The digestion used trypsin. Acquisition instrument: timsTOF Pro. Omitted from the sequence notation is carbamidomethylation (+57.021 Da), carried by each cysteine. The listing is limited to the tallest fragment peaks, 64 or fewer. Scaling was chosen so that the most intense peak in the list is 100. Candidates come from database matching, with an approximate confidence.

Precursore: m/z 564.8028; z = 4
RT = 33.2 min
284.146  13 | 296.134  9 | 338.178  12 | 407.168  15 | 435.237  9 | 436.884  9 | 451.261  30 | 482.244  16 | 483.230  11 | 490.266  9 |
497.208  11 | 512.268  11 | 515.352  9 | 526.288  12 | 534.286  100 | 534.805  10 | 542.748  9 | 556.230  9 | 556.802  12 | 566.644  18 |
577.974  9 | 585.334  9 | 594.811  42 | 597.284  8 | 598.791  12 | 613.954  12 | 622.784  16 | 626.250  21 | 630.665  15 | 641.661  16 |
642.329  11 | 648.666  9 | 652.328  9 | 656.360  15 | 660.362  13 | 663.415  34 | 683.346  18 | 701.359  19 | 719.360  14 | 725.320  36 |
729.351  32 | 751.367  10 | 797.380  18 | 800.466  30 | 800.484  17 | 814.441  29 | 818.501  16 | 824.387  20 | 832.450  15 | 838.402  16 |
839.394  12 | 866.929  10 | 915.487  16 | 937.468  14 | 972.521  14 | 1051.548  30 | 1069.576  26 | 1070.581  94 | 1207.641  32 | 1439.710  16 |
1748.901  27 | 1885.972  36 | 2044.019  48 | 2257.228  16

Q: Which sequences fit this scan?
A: LVSAHSNEVLHPGDHVLLYR
How sure: 0.99

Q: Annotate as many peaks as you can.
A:
338.18  y2
451.26  y3
663.42  y5
800.48  y6
915.49  y7
972.52  y8
1069.58  y9
660.36  y11^2
1748.90  y15
1885.97  y16
2044.02  y18
838.40  b8
937.47  b9
797.38  b15^2
1051.55  y9-H2O
526.29  y9-H2O^2
594.81  y10-H2O^2
490.27  b5-H2O
1439.71  b14-NH3
296.13  internal SAH
407.17  internal HPGD

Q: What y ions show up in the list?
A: y2, y3, y5, y6, y7, y8, y9, y11, y15, y16 and y18.

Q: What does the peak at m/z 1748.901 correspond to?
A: The identity of the m/z 1748.901 peak is y15: the last 15 residues (SNEVLHPGDHVLLYR), charge 1+.

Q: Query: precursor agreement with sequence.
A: The m/z calculates to 564.8026, so the error is +0.4 ppm.

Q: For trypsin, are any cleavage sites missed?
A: No missed cleavages.